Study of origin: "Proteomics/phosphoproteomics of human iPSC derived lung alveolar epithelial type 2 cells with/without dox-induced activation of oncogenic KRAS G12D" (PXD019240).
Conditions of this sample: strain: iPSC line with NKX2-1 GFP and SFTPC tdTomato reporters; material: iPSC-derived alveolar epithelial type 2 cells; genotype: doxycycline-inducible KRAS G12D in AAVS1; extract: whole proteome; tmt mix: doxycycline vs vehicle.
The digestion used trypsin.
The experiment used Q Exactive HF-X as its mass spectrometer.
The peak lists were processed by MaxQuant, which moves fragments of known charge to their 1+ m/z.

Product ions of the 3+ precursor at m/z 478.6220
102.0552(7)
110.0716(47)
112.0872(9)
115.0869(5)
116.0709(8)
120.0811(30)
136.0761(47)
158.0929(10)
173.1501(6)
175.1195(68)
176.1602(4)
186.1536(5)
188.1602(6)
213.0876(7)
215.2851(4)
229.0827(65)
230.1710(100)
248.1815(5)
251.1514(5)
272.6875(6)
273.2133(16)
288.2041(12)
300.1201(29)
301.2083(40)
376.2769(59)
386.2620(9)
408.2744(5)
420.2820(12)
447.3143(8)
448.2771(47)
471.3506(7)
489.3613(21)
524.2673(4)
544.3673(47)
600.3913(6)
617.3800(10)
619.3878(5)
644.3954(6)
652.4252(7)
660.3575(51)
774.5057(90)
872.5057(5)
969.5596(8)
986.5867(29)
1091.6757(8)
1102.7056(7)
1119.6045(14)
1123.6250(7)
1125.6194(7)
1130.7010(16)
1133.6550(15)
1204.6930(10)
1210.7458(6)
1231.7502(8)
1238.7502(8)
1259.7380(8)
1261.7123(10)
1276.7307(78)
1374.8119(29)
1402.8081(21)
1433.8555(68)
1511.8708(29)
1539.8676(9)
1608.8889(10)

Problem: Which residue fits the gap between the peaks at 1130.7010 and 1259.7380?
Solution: gap=129.0370; residue=glutamate (E); residue mass=129.0426

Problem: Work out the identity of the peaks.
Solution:
175.1195  y1
774.5057  y4
986.5867  y6
1133.6550  y7
301.2083  b1
448.2771  b2
660.3575  b4
1130.7010  b6
1259.7380  b7
158.0929  y1-NH3
644.3954  y3-NH3
872.5057  y5-NH3
969.5596  y6-NH3
273.2133  a1
420.2820  a2
1102.7056  a6
1231.7502  a7
1433.8555  parent
600.3913  internal LK(tmt)E
102.0552  immonium E
112.0872  immonium R-NH3
120.0811  immonium F
230.1710  cleaved tag

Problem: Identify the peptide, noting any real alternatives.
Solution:
1) (tmt)-AFPDLK(tmt)ER 98%